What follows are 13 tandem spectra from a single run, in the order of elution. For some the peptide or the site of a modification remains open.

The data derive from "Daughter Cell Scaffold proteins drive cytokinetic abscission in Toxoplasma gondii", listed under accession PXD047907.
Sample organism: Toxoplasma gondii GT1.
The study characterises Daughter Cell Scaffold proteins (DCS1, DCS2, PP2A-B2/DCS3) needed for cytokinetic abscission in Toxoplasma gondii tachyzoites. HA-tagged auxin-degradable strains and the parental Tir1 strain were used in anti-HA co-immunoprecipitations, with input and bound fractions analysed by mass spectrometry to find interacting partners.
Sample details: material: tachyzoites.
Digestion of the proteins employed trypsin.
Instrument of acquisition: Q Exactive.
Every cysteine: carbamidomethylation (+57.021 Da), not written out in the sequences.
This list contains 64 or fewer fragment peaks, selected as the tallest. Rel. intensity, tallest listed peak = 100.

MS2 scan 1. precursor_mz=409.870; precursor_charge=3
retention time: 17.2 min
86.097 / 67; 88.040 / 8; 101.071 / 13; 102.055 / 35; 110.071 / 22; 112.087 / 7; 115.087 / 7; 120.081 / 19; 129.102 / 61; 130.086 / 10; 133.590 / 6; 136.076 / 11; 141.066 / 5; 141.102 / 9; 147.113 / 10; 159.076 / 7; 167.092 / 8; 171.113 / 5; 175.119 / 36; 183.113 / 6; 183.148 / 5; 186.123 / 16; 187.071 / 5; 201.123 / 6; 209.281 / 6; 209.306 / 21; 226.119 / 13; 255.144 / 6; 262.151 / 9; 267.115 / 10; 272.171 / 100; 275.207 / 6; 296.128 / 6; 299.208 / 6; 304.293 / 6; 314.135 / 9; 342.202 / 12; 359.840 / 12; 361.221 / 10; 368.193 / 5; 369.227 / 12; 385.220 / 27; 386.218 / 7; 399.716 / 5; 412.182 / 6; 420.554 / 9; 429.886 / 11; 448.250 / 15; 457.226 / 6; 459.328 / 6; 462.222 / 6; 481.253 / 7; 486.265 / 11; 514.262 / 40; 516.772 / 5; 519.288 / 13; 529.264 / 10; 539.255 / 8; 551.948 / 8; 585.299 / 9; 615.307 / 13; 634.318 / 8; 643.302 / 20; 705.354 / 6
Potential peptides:
1. RIDEEPTDPR (fair)
Annotated peaks:
imm. L/I	86.097
imm. D	88.040
imm. E	102.055
imm. R-NH3	112.087
y1	175.119
y2-NH3	255.144
y2	272.171
int. PTD	314.135
b3-NH3	368.193
b3	385.220
a4	486.265
b4	514.262
y5	585.299
a5	615.307
b5	643.302

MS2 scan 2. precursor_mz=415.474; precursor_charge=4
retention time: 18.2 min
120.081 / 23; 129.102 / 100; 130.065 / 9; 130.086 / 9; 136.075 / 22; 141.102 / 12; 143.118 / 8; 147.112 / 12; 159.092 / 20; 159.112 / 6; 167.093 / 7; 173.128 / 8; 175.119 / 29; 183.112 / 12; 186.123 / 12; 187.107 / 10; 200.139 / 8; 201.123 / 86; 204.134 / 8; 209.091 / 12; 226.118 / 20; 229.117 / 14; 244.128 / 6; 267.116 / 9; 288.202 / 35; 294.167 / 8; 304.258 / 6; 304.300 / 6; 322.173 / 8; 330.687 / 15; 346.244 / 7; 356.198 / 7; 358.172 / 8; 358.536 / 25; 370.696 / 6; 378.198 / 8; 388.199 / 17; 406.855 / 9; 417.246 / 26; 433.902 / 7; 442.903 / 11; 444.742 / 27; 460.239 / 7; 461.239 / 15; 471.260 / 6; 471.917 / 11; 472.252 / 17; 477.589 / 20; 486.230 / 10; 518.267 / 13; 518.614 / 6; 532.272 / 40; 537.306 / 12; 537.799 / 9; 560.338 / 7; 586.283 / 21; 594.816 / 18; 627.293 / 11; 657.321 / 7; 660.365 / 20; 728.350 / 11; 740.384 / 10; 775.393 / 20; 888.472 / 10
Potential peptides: none found

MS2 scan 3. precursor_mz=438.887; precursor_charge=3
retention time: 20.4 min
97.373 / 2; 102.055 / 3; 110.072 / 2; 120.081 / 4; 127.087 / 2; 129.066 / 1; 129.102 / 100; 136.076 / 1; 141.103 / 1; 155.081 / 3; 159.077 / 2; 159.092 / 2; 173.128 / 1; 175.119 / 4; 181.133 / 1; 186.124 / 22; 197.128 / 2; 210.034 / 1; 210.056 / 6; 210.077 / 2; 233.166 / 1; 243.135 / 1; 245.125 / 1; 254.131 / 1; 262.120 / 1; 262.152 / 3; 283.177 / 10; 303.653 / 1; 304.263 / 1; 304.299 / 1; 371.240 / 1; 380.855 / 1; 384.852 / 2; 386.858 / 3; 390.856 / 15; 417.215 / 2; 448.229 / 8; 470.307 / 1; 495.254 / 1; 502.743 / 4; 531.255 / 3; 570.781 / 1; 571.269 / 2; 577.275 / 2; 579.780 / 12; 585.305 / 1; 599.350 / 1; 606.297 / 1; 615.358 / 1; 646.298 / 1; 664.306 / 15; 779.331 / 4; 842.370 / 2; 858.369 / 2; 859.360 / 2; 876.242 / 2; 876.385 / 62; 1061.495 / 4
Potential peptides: no confident match

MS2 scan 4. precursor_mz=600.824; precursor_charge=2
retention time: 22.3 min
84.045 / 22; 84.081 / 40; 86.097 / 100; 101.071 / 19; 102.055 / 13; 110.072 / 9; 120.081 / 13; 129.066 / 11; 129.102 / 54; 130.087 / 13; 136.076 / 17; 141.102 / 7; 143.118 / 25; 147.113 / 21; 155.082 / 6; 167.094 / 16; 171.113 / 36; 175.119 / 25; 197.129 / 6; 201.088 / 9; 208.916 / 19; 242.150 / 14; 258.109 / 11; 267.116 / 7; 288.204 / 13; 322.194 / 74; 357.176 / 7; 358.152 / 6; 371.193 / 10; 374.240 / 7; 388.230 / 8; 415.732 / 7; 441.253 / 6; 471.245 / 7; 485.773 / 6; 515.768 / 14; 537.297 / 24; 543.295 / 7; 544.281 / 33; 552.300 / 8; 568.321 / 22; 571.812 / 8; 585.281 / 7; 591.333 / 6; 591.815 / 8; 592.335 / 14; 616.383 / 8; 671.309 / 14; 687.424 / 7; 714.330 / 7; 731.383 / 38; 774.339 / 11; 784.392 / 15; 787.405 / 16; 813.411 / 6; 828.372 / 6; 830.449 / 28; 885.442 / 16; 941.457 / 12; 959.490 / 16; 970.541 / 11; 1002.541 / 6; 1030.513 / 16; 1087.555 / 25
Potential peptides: unassigned

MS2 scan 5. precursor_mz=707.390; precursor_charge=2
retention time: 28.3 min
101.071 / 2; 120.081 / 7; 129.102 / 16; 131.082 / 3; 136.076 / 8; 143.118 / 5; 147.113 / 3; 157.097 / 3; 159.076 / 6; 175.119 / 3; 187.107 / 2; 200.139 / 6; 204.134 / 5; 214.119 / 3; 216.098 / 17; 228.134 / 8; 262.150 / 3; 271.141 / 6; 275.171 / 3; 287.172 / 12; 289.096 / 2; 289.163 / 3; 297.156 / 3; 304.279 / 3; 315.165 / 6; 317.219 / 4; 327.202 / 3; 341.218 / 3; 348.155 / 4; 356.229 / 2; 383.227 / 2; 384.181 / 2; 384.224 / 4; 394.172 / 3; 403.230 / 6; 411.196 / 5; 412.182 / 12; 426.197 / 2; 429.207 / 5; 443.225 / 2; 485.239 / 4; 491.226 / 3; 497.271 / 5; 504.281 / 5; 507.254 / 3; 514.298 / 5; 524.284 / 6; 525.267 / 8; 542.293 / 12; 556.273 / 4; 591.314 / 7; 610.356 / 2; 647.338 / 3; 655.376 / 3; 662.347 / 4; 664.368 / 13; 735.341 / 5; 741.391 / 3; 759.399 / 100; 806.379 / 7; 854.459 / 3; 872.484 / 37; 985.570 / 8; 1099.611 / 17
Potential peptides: no reliable match

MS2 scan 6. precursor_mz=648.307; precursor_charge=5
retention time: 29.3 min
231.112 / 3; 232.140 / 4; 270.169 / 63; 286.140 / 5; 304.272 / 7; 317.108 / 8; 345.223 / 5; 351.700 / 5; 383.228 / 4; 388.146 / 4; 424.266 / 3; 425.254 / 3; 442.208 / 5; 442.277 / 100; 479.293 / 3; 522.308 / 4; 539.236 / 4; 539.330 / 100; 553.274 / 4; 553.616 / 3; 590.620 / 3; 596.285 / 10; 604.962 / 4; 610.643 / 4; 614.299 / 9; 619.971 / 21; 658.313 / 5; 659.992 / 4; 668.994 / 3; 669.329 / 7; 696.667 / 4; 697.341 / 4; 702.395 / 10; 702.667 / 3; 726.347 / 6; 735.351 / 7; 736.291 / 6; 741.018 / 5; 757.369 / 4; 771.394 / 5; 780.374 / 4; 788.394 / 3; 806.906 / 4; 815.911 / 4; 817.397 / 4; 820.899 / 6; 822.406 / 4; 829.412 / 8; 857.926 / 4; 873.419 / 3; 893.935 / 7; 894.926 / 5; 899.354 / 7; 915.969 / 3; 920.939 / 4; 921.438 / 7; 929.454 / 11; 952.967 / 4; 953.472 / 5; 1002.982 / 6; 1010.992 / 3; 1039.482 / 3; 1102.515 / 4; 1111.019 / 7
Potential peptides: not identified

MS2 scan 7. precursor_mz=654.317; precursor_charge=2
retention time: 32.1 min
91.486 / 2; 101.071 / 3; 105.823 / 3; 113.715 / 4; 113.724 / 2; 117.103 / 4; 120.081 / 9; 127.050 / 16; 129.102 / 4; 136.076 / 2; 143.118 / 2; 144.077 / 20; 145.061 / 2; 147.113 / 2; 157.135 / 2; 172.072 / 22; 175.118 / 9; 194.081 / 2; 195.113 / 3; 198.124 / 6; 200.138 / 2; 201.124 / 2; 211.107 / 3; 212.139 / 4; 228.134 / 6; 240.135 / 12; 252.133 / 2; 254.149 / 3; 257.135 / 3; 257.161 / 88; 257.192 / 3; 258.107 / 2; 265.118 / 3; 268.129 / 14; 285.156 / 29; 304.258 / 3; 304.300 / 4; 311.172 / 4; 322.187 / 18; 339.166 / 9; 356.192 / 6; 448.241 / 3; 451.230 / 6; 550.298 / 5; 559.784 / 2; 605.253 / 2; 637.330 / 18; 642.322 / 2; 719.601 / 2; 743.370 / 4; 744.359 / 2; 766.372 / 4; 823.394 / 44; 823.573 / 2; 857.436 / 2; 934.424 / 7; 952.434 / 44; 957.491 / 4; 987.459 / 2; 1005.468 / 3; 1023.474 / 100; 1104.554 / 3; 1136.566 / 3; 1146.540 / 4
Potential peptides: no confident match

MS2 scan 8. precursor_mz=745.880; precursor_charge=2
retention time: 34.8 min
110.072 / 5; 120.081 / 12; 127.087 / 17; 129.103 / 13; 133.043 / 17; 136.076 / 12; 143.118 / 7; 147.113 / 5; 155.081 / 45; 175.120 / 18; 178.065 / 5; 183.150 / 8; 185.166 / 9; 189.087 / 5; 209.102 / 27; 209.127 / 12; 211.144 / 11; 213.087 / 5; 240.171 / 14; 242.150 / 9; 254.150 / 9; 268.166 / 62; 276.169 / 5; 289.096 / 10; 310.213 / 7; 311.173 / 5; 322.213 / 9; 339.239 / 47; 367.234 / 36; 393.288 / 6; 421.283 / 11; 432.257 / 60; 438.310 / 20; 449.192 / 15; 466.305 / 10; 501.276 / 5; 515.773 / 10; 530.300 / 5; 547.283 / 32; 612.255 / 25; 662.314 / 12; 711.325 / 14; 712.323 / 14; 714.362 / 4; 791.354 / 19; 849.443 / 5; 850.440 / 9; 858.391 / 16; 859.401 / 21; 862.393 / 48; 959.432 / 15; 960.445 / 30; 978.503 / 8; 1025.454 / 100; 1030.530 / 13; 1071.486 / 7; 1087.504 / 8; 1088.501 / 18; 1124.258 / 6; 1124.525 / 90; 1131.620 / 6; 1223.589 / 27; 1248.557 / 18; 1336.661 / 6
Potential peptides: unassigned

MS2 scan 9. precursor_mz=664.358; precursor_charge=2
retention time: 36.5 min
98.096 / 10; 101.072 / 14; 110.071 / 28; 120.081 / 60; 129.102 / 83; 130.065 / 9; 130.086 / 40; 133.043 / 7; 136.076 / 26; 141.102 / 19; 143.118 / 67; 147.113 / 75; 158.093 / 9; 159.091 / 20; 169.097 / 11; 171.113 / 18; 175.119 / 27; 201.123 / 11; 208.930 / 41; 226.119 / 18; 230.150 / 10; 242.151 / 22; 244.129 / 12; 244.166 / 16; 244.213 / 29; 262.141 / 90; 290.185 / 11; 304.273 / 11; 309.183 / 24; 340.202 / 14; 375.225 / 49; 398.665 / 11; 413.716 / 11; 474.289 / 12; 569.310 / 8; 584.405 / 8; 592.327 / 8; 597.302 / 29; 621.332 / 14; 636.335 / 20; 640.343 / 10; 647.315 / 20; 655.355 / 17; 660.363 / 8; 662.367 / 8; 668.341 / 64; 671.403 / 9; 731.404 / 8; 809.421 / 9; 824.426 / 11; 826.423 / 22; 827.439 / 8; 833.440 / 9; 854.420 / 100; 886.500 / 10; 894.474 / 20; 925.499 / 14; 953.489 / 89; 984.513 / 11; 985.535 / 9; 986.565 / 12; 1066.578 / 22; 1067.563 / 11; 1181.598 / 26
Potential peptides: not identified

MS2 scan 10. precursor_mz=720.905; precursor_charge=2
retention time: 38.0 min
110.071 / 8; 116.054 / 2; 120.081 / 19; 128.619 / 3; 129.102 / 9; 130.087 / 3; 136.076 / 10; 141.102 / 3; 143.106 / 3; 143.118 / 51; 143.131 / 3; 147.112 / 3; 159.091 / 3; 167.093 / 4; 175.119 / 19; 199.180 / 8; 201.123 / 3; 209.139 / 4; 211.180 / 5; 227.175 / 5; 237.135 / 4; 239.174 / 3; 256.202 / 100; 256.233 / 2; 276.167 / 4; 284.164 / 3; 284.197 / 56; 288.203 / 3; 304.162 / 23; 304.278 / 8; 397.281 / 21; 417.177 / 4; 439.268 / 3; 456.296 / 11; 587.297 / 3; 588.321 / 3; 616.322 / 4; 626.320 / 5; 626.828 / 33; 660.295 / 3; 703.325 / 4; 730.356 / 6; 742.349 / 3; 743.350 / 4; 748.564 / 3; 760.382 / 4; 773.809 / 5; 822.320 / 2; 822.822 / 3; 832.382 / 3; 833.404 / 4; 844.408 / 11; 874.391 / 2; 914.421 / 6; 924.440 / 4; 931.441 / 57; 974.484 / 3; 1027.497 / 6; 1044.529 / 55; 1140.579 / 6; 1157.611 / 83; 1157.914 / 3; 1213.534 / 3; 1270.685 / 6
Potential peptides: unassigned

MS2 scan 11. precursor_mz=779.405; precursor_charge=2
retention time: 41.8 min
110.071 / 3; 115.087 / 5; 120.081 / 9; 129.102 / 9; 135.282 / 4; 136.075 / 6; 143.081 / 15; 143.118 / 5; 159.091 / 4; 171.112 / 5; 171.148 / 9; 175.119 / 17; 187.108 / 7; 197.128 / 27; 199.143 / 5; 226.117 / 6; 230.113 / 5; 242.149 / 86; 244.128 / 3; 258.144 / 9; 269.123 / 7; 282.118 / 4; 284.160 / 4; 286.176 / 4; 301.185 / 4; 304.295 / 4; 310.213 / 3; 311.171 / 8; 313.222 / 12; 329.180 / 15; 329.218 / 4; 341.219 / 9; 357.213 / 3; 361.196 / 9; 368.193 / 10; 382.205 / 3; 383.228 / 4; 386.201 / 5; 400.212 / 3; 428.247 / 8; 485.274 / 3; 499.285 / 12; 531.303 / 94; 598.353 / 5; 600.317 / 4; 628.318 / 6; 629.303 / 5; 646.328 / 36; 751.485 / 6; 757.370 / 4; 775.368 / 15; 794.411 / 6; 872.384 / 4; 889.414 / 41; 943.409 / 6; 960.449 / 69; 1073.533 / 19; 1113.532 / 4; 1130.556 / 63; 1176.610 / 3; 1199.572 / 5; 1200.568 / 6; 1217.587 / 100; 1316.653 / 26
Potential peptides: unidentified

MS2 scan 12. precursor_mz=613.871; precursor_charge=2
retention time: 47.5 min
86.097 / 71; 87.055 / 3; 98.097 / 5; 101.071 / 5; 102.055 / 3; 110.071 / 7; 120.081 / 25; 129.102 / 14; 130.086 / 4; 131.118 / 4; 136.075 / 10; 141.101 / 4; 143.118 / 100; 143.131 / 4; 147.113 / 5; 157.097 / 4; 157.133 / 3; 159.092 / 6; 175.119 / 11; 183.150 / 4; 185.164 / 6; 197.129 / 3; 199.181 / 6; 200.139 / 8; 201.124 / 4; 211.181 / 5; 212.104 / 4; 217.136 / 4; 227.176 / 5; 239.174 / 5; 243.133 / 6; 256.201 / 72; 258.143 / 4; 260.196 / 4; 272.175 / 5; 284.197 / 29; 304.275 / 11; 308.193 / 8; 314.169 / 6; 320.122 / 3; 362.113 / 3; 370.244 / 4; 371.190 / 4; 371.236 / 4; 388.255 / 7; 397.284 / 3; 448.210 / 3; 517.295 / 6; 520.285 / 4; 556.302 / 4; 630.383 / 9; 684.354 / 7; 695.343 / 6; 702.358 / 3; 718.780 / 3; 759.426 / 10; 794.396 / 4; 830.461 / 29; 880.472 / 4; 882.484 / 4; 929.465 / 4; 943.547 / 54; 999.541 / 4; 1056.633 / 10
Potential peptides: no peptide assigned

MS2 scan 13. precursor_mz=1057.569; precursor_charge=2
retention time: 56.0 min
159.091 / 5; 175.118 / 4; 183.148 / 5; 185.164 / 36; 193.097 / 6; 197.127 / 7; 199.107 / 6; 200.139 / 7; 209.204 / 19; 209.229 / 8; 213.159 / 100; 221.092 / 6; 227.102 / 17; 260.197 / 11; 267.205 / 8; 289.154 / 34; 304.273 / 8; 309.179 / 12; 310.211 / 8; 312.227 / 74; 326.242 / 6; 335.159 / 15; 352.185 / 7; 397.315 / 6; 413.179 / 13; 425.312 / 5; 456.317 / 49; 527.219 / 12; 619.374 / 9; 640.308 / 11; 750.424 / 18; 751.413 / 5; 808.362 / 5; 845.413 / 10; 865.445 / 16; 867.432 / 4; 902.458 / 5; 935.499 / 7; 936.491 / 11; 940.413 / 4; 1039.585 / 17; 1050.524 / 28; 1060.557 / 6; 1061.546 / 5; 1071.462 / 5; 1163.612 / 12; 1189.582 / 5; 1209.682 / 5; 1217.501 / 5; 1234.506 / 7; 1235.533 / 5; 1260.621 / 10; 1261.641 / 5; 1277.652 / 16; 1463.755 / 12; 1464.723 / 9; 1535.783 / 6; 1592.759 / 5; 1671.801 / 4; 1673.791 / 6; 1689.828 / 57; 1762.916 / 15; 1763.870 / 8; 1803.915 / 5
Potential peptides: no reliable match